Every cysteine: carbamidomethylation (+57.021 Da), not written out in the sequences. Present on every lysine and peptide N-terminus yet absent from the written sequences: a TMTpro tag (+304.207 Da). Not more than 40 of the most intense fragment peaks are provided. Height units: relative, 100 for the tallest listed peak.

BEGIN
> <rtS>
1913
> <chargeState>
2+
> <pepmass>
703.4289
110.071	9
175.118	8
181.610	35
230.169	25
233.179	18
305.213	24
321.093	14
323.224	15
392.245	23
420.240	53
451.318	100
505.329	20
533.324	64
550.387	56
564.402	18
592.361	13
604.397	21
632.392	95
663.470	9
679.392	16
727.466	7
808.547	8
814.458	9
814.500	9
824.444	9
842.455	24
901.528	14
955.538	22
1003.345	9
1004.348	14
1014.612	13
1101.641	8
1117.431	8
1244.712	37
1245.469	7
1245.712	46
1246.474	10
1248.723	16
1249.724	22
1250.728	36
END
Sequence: SLSSYLK, 0.99
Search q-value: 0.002 | Protein match: Protein CMSS1 (CMSS1, Q9BQ75) | Residues: 131-137 | Protein's organism: Homo sapiens | Precursor neutral mass: 1404.843 Da | Residues whose order the peaks leave open: none
Annotated peaks:
451.318	y1
305.213	intact tag
842.455	b5
392.245	b1
955.538	b6
505.329	b2
564.402	y2
679.392	b4
901.528	y5
1014.612	y6
592.361	b3
824.444	b5-H2O
814.458	a5
814.500	y4
727.466	y3

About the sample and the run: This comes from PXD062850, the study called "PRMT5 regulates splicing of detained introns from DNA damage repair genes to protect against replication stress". The sample was obtained from Homo sapiens. The sample: material: Merkel cell carcinoma cells. For digestion, trypsin was used. Fragment spectra were generated by HCD and measured on Orbitrap Eclipse.